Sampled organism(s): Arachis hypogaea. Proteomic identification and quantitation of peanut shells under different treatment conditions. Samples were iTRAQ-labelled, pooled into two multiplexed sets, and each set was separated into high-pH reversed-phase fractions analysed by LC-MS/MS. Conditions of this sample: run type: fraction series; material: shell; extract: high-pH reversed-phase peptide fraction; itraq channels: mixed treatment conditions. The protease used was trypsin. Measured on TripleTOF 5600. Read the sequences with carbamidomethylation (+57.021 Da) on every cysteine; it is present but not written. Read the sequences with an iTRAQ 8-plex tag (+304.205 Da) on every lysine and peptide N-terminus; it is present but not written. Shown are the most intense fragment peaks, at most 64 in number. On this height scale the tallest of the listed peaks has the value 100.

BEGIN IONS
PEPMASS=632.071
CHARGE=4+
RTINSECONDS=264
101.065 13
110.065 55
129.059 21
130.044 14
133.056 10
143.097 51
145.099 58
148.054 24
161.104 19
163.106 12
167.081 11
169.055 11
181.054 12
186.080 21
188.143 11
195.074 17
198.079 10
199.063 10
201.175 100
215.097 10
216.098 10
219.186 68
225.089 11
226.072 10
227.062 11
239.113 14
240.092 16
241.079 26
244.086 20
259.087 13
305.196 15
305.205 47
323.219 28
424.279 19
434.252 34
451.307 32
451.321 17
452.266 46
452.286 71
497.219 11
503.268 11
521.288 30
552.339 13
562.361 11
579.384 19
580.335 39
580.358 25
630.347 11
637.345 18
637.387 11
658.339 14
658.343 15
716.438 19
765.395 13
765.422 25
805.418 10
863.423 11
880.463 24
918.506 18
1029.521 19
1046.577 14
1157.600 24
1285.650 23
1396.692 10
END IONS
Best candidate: FQGQDQSQQQQDSHQK
Assignment confidence: confident, 99%
Mods: only the fixed ones
Monoisotopic mass: 2524.2516 Da
Share of listed intensity explained: 25%
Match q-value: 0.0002
Fragment assignments: a1 at 424.279 | y1 at 451.321 | b1 at 452.286 | a2 at 552.339 | y2-NH3 at 562.361 | y2 at 579.384 | b2 at 580.335 | y3 at 716.438 | b4 at 765.422 | b5-NH3 at 863.423 | b5 at 880.463 | y5 at 918.506 | y6-NH3 at 1029.521 | y6 at 1046.577 | y7-NH3 at 1157.600 | y8-NH3 at 1285.650